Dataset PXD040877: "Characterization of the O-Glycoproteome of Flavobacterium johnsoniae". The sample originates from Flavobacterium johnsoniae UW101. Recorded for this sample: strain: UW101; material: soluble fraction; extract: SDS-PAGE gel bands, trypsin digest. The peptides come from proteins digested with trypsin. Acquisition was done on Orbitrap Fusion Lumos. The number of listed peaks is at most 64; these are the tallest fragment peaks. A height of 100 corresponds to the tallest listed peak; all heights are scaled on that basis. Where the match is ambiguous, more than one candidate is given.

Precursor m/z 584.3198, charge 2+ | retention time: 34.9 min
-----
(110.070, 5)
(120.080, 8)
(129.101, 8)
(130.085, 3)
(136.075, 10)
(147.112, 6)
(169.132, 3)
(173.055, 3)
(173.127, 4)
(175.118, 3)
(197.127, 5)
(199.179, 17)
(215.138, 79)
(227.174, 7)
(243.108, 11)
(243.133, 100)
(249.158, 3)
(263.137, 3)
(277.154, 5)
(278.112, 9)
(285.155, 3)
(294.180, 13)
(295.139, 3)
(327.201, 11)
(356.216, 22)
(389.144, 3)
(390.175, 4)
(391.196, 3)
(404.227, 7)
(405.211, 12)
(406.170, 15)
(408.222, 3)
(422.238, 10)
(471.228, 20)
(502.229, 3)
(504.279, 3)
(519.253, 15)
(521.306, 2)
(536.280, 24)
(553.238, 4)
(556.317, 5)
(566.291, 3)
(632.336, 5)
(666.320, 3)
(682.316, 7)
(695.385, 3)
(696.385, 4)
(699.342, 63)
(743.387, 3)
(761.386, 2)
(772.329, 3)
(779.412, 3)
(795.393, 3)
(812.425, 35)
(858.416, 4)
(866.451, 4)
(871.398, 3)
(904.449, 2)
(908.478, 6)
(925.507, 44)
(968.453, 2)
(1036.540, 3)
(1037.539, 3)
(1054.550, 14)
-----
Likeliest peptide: IELIYNQFK
ID confidence: 0.99
Other candidates: none found
Chemical formula: C56H86N12O15
Bonds covered: 8 of 8
Protein: ATP synthase gamma chain (atpG, A5FL19)
Residues: 166-174
Measured neutral mass: 1166.625 Da
Stretches of unproven order: none
Fragment matches: 120.080 is immonium F, 129.101 is y1-H2O, 130.085 is y1-NH3, 136.075 is immonium Y, 147.112 is y1, 199.179 is internal LI-CO, 215.138 is a2, 227.174 is internal LI, 243.108 is internal NQ, 243.133 is b2, 277.154 is y2-NH3, 278.112 is internal YN, 294.180 is y2, 356.216 is b3, 390.175 is internal NQF, 391.196 is internal IYN, 404.227 is y3-H2O, 405.211 is y3-NH3, 406.170 is internal YNQ, 422.238 is y3, 504.279 is internal LIYN, 519.253 is y4-NH3, 536.280 is y4, 553.238 is internal YNQF, 682.316 is y5-NH3, 699.342 is y5, 795.393 is y6-NH3, 812.425 is y6, 908.478 is y7-NH3, 925.507 is y7, 1036.540 is y8-H2O, 1037.539 is y8-H2O 13C, 1054.550 is y8